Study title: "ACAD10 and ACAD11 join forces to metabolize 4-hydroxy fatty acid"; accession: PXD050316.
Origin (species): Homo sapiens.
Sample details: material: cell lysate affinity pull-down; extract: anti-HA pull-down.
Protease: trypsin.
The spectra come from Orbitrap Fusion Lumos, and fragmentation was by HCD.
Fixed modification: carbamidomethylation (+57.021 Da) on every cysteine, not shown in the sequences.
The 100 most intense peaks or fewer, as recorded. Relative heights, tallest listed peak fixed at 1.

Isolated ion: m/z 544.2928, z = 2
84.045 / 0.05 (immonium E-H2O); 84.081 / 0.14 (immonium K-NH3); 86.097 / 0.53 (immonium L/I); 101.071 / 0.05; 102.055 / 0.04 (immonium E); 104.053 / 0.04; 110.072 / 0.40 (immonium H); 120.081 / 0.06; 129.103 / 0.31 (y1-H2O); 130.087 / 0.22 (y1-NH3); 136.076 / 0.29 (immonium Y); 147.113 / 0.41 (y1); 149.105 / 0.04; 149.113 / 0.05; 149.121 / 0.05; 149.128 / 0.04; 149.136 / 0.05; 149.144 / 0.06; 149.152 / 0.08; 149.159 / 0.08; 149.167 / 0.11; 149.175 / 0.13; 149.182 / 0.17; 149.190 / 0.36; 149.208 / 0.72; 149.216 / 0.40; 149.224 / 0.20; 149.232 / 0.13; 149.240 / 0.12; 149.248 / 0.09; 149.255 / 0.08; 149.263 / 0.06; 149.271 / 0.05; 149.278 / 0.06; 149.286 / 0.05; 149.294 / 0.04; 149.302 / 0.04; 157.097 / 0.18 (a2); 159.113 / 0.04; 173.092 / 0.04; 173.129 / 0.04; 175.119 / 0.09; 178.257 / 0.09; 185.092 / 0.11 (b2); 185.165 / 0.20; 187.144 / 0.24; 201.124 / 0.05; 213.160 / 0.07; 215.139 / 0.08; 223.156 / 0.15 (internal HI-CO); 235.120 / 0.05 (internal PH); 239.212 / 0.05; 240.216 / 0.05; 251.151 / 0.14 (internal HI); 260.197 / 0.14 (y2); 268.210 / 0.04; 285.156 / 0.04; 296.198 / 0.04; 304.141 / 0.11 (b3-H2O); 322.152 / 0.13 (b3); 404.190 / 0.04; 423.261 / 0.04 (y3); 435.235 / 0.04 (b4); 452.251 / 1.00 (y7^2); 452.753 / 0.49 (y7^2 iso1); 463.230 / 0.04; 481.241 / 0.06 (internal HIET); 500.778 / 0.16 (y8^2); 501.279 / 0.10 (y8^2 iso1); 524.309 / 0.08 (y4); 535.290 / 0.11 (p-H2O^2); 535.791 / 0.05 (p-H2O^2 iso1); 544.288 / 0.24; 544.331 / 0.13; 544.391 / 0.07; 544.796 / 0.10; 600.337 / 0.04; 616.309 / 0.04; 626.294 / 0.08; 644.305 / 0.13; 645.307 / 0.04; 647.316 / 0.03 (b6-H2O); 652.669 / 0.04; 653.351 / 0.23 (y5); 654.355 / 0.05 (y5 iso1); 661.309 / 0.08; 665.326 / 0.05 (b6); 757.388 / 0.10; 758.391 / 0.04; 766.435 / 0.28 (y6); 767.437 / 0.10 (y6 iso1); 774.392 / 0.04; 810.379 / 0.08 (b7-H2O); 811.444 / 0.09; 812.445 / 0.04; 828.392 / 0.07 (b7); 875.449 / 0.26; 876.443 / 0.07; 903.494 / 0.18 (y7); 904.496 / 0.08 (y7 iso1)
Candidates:
  SPHIETYLK | 99%
PTMs: none; Calculated monoisotopic mass: 1086.5710 Da; Precursor error: +0.1 ppm; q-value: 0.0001; Source protein: Nucleolar GTP-binding protein 2 (GNL2, Q13823); Observed mass: 1086.571 Da